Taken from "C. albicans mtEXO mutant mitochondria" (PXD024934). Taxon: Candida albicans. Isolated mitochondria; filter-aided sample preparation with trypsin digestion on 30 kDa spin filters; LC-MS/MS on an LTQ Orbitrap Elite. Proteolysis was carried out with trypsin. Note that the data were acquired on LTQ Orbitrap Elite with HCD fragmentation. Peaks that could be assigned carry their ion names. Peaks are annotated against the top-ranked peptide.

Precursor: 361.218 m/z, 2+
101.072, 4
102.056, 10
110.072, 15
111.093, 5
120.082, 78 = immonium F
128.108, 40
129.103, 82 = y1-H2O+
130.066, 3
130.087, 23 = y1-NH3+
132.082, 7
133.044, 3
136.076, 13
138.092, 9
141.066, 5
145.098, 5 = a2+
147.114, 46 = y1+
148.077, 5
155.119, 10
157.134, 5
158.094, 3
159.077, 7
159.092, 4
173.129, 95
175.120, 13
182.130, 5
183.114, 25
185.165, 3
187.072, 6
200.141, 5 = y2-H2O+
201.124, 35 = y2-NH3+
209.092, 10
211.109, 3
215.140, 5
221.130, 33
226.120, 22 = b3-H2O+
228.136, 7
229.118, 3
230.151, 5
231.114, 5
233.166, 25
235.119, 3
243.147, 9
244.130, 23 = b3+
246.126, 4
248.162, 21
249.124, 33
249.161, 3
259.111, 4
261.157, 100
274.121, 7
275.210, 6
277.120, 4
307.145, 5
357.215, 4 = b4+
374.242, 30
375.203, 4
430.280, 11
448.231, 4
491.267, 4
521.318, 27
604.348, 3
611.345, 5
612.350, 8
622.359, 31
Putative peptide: TAAIFAK
Confidence: outside chance, 35%
Neutral mass: 720.421 Da